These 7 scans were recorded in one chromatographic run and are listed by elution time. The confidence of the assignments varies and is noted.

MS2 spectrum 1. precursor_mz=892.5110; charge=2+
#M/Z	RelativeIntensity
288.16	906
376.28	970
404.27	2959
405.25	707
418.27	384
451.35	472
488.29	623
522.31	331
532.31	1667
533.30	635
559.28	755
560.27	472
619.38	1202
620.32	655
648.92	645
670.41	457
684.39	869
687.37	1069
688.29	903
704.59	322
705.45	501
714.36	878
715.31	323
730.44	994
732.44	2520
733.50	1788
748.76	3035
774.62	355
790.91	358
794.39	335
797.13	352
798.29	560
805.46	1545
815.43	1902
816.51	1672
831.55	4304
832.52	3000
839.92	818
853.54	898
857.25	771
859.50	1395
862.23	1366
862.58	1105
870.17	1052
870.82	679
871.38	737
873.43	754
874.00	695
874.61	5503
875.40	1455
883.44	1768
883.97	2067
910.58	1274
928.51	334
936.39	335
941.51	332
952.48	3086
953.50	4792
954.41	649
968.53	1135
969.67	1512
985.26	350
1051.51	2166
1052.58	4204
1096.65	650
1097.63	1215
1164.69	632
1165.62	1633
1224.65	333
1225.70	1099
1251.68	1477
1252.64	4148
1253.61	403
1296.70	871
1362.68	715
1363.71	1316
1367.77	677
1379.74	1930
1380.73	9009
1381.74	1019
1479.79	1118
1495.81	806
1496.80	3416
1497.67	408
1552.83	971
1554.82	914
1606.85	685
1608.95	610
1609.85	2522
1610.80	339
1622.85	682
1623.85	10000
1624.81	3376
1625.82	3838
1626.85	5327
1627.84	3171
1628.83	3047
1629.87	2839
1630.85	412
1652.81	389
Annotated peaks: y12 1380.73, y8 953.50, b5 831.55, y9 1052.58, y11 1252.64, b11 1496.80, b1 404.27, b12 1609.85, b4 732.44, precursor-H2O(2+) 883.44, b2 532.31, y10 1165.62, b12(2+) 805.46, y12-NH3 1363.71, b7 1097.63, b3 619.38, b6 968.53, b11-NH3 1479.79, b8 1225.70, y6 687.37, y12 iso1 1381.74, a1 376.28, y2 288.16, b4-H2O 714.36, b9 1296.70, b10(2+) 684.39, y5 559.28, y12-H2O 1362.68, b1 iso1 405.25, b10 1367.77, y8 iso1 954.41, b2 iso1 533.30, y4 488.29, y6-NH3 670.41, b11 iso1 1497.67, y11 iso1 1253.61, b12 iso1 1610.80, y8-NH3 936.39, b4-H2O iso1 715.31, a4 704.59
Candidates: {"[+304.2071]-VQSIVHQ[+0.9840]QAAELR": 0.60, "[+304.2071]-VQSIVHQQ[+0.9840]AAELR": 0.30}

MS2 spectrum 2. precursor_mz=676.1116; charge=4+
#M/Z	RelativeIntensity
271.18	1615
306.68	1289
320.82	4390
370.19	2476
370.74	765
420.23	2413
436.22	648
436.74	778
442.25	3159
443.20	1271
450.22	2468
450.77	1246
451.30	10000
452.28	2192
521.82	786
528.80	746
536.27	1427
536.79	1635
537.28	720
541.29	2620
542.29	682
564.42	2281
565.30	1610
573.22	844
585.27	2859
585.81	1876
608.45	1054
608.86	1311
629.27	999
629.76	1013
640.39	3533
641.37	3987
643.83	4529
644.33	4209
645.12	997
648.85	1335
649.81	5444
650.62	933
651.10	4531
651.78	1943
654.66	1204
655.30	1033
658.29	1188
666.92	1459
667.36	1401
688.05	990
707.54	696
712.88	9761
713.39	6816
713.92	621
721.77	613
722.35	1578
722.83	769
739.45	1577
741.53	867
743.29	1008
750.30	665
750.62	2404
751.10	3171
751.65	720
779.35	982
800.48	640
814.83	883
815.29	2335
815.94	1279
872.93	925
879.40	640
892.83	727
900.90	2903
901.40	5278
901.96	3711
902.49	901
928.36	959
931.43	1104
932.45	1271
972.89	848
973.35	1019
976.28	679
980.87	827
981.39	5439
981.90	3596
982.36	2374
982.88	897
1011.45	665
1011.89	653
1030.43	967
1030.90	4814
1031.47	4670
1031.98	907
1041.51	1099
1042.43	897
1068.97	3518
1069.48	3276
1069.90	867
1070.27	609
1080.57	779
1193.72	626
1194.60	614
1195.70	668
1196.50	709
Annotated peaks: y1 451.30, b16(3+) or y10-H2O(2+) 713.39, y14(2+) 981.39, y13(2+) 901.40, y15(2+) 1030.90, b14(3+) 651.10, b3(2+) 320.82, b3 640.39, b16(2+) 1068.97, b1 442.25, b2 541.29, b4(2+) 370.19, b5(2+) 450.22, y4 750.62, y11(2+) 815.29, y2 564.42, y1 iso1 452.28, b2(2+) 271.18, y10(2+) 722.35, b4 739.45, b7(2+) 536.27, b1 iso1 443.20, b10(2+) 743.29, b8(2+) 629.27, b11(2+) 779.35, y12(2+) 872.93, y16(2+) 1080.57, b2 iso1 542.29, b14(2+) 976.28, b15(2+) 1011.45, y5 879.40
Candidates: {"[+304.2071]-HVVVC[+57.0215]GDWN[+0.9840]IAHQEADLK[+304.2071] selected as M+1": 0.50, "[+304.2071]-HVVVC[+57.0215]GDWNIAHQEADLK[+304.2071] selected as M+2": 0.20, "[+304.2071]-HVVVC[+57.0215]GDWNIAHQ[+0.9840]EADLK[+304.2071] selected as M+1": 0.20}

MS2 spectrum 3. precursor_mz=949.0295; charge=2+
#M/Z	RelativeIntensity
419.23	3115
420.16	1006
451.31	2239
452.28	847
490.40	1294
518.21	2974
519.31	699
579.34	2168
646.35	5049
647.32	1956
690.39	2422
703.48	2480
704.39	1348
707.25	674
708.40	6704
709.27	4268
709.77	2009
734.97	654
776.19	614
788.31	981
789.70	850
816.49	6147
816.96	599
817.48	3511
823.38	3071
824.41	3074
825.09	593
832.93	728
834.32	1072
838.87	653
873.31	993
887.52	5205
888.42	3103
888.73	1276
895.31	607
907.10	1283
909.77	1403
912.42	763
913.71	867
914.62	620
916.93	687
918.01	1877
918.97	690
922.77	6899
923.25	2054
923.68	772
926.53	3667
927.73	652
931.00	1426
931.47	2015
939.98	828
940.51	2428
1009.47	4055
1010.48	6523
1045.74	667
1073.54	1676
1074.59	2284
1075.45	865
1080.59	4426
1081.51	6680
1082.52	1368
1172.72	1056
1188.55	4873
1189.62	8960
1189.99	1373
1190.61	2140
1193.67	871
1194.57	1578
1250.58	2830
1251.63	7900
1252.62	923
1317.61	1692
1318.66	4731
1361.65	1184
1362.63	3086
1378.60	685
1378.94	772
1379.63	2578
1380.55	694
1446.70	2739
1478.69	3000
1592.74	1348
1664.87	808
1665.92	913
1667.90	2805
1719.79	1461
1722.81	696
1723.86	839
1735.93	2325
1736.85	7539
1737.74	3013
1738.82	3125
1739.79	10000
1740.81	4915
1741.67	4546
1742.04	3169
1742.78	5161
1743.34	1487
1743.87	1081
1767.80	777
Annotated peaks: y3 708.40, b5 816.49, b6 887.52, b3 646.35, b8 1188.55, y6 1080.59, y5 1009.47, b1 419.23, b6 iso1 888.42, y4 823.38, b2 518.21, y8 1250.58, b4 703.48, y1 451.31, y2 579.34, b3 iso1 647.32, b9 1317.61, b7 1073.54, b4 iso1 704.39, a2 490.40, y9-NH3 1361.65, b1 iso1 420.16, y7 1193.67, y1 iso1 452.28, b2 iso1 519.31, y9 1378.60
Candidates: {"[+304.2071]-NVQGLAWDEQK[+304.2071] selected as M+1": 0.98}
PTMs: a TMTpro tag on the N-terminus and a TMTpro tag on K11 | Theoretical neutral mass: 1895.0398 Da

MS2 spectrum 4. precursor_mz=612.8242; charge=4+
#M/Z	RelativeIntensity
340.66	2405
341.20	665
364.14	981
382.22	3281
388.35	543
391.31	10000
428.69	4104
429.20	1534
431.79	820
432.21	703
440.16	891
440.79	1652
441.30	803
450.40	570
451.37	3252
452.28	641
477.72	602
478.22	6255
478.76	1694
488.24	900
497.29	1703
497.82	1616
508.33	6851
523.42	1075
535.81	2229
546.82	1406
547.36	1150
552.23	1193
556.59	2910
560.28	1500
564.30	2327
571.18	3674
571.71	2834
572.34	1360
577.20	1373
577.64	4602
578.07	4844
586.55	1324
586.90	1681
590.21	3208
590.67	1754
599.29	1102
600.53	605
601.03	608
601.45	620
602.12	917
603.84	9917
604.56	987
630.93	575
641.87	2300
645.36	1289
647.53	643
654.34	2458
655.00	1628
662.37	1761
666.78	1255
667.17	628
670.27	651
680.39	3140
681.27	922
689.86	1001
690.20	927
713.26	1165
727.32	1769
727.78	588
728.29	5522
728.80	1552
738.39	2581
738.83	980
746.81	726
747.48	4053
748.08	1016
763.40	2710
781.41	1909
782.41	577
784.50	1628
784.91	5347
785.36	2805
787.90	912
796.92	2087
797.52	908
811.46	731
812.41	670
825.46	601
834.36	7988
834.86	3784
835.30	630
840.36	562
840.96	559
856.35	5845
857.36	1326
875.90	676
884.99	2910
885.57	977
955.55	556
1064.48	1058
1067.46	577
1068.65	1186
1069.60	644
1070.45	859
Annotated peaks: y5(2+) 391.31, b13(2+) 834.36, y2 508.33, b5 856.35, b11(2+) 728.29, b12(2+) 784.91, y12(2+) 747.48, y1 451.37, y4 680.39, b14(2+) 884.99, y5-H2O 763.40, y10(2+) 654.34, b3 564.30, y13(2+) 796.92, y5 781.41, b4 727.32, y4-H2O 662.37, b5 iso1 857.36, y11(2+) 689.86, y4 iso1 681.27, b7 1070.45, b14-H2O(2+) 875.90, y1 iso1 452.28, b13-H2O(2+) 825.46, y5 iso1 782.41, b6 955.55
Candidates: {"[+304.2071]-DSGYEVDASQVLVTN[+0.9840]GGK[+304.2071]": 0.98}
PTMs: a TMTpro tag on the N-terminus, deamidation on N15 and a TMTpro tag on K18 | Theoretical neutral mass: 2447.2677 Da

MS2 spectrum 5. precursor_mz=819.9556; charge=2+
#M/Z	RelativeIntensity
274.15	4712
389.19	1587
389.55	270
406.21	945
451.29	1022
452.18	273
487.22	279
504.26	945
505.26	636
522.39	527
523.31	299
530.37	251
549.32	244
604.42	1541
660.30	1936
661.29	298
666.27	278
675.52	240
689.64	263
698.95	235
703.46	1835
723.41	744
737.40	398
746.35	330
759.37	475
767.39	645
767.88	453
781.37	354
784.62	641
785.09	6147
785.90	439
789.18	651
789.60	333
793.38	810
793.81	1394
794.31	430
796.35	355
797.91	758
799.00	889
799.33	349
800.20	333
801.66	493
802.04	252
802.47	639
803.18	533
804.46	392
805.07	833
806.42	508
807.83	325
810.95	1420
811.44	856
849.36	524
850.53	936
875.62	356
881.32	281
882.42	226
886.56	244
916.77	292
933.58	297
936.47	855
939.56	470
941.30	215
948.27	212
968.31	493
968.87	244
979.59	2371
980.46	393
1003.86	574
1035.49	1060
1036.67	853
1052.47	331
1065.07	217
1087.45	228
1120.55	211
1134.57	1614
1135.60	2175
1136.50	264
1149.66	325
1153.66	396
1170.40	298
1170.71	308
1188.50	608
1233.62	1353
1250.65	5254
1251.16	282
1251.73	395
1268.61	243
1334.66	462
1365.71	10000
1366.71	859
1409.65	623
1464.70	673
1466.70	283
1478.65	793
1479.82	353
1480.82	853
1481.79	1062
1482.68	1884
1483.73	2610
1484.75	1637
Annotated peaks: b10 1365.71, b9 1250.65, y2 274.15, b6 979.59, b8 1135.60, y6 660.30, b4 703.46, y10 1134.57, y3 389.19, b3 604.42, precursor-H2O(2+) 810.95, y11 1233.62, y9 1035.49, b1 406.21, y4 504.26, b5 850.53, b10 iso1 1366.71, y8 936.47, b11 1464.70, b6 iso1 980.46, y6 iso1 661.29, b8 iso1 1136.50, a4 675.52
Candidates: {"[+304.2071]-TVVVFEGVN[+0.9840]DVR": 0.99}
PTMs: a TMTpro tag on the N-terminus and deamidation on N9 | Theoretical neutral mass: 1637.8949 Da

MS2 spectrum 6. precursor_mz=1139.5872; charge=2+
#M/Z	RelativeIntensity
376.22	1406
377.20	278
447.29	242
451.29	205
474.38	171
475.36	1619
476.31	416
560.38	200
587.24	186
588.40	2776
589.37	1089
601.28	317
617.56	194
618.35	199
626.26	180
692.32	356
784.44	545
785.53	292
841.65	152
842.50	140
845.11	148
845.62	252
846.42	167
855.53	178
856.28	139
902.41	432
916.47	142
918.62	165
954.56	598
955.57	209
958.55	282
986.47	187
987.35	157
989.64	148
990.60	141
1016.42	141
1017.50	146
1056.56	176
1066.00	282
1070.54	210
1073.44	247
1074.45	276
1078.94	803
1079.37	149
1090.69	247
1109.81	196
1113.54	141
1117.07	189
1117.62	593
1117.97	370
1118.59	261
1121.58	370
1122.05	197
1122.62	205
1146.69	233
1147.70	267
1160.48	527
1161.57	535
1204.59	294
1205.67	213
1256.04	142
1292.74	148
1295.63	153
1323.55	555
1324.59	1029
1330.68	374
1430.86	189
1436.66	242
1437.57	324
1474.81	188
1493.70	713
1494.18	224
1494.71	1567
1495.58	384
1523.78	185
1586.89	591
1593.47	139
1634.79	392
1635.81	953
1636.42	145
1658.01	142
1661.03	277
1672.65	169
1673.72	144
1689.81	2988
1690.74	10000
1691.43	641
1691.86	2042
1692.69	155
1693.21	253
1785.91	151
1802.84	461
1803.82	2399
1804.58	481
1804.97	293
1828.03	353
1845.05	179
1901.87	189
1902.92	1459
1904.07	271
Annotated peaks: y15 1689.81, b3 588.40, b2 475.36, b1 376.22, b3 iso1 589.37, y13 1493.70, b7 954.56, b8 1117.62, y11 1323.55, b5 784.44, y10 1160.48, y16 1802.84, b2 iso1 476.31, y6 692.32, b9 1204.59, b5 iso1 785.53, b1 iso1 377.20, y15(2+) 845.62, y9 1073.44, a2 447.29, y12 1436.66, b9 iso1 1205.67, b7 iso1 955.57
Candidates: {"[+304.2071]-AVLPVGLYSSMYATC[+57.0215]NAR selected as M+1": 0.98}
PTMs: a TMTpro tag on the N-terminus and carbamidomethylation on C15 | Theoretical neutral mass: 2276.1618 Da

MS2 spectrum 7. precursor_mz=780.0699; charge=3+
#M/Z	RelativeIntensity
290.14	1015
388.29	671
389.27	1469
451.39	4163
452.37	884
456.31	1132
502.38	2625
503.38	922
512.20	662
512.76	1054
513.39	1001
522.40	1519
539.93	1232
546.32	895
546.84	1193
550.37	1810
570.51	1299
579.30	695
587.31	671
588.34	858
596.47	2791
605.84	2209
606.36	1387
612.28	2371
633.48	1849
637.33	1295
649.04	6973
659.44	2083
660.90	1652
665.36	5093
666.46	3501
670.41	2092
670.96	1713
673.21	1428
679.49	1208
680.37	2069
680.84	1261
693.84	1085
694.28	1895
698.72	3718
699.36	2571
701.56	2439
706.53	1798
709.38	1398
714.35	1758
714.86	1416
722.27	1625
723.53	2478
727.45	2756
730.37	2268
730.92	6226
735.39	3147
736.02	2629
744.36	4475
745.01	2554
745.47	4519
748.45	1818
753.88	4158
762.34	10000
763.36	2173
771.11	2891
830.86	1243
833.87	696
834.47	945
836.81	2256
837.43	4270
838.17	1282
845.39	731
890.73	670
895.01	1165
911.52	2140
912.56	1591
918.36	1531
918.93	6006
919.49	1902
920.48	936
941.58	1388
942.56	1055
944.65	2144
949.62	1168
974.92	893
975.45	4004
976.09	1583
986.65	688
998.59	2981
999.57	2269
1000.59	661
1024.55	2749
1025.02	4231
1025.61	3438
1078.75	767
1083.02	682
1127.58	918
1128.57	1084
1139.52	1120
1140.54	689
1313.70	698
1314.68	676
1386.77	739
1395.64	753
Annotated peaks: b14(2+) 918.93, y5 665.36, b16(2+) 1025.02, b15(2+) 975.45, b11(2+) 698.72, y8 998.59, y4 502.38, y8 iso1 999.57, b9(2+) 605.84, b6 911.52, b10(2+) 670.41, b5 748.45, a3 550.37, b6 iso1 912.56, y3 389.27, y7 941.58, y7 iso1 942.56, y2 290.14, y4 iso1 503.38, y9 1127.58, y11 1313.70, y11 iso1 1314.68
Candidates: {"[+304.2071]-TGDLGYLDAEGYLYLVDR selected as M+1": 0.90}
PTMs: a TMTpro tag on the N-terminus | Theoretical neutral mass: 2336.1861 Da

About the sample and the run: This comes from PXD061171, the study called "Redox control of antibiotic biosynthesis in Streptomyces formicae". Sample source (organism): Streptomyces formicae. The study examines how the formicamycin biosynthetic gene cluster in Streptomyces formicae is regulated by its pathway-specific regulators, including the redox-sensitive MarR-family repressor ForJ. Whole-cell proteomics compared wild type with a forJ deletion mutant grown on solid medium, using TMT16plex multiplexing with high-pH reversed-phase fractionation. The sample: material: whole-cell biomass; medium: SFM agar; time: 5 days growth. Enzyme: trypsin. Measured on Orbitrap Eclipse (CID). Low-resolution MS/MS; allow 0.5 m/z on fragment masses.